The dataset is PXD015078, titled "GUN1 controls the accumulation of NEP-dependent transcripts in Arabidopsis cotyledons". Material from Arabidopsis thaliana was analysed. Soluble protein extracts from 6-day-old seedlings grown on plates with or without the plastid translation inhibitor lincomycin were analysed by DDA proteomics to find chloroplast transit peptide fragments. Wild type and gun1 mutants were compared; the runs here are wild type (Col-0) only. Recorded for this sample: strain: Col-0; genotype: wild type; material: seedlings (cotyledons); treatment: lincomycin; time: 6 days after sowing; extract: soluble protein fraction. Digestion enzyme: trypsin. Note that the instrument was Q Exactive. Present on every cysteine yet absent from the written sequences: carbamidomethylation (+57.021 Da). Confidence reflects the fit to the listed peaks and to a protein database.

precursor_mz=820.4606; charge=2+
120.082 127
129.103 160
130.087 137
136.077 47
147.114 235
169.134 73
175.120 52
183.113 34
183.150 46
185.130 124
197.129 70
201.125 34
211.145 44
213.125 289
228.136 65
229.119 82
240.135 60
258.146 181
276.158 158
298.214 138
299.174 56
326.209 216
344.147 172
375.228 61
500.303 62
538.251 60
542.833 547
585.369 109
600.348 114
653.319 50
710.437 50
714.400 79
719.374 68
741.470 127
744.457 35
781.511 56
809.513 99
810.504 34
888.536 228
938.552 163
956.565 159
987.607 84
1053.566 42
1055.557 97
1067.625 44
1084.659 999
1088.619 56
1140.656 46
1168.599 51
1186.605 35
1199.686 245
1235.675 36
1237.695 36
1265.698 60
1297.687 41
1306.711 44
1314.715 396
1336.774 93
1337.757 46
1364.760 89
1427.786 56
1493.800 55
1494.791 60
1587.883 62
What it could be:
  (+27.99)-ALLDDPVFRPLVEK: 0.80
Observed mass: 1638.907 Da
Explained peaks: Imm-F = 120.082, y1-H2O = 129.103, y1-NH3 = 130.087, y1 = 147.114, internal-PV-CO = 169.134, internal-PL-CO = 183.150, a2 = 185.130, internal-PV = 197.129, internal-LD-CO = 201.125, internal-PL = 211.145, b2 = 213.125, internal-LD = 229.119, y2-H2O = 258.146, y2 = 276.158, a3 = 298.214, b3 = 326.209, internal-LDD = 344.147, y3 = 375.228, internal-PVFR = 500.303, b5-H2O = 538.251, y9++ = 542.833, y5 = 585.369, y10++ = 600.348, b6 = 653.319, internal-PVFRPL = 710.437, y12++ = 714.400, y6 = 741.470, y7 = 888.536, y8 = 987.607, b9 = 1055.557, y9-NH3 = 1067.625, y9 = 1084.659, y10 = 1199.686, a11 = 1237.695, b11 = 1265.698, y11-NH3 = 1297.687, y11 = 1314.715, a12 = 1336.774, b12 = 1364.760, y12 = 1427.786, b13 = 1493.800, b13 M+1 = 1494.791